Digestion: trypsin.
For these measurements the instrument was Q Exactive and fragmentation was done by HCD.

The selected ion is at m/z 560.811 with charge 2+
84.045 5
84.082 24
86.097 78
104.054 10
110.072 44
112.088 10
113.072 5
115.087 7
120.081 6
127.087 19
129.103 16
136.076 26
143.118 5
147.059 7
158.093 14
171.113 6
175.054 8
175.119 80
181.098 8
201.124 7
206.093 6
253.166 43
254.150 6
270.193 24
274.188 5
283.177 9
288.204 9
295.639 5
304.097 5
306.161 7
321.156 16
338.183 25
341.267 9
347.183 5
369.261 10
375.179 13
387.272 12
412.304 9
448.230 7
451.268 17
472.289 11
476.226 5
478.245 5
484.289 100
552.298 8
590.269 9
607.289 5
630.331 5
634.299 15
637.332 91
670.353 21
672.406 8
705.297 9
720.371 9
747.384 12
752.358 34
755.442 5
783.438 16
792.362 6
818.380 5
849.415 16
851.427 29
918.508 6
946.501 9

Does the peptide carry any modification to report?
Yes. Modification entry: deamidation on N4.

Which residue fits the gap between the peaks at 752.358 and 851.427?
The interval measures 99.069 and matches valine (V), residue mass 99.068.

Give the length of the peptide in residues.
A total of 9 residues.

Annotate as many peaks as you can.
y1 = 175.12 | y2 = 338.18 | y3 = 451.27 | y5 = 637.33 | y6 = 752.36 | y7 = 851.43 | b2 = 270.19 | b3 = 369.26 | b4 = 484.29 | b6 = 670.35 | b7 = 783.44 | b8 = 946.50 | y1-NH3 = 158.09 | y2-NH3 = 321.16 | b2-NH3 = 253.17 | a3 = 341.27 | a7 = 755.44 | a8 = 918.51 | p-NH3++ = 552.30 | Imm-E-H2O = 84.05 | Imm-L/I = 86.10 | Imm-R-NH3 = 112.09 | Imm-Y = 136.08

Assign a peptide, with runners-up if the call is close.
* IRVN[Deamidated]GEIYR | 99%

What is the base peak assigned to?
The peak at m/z 484.289 belongs to b4, i.e. the first 4 residues (IRVN), charge 1+.

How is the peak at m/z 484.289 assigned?
m/z 484.289 is identified as b4, representing the first 4 residues (IRVN), charge 1+.

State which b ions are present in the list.
b2, b3, b4, b6, b7 and b8.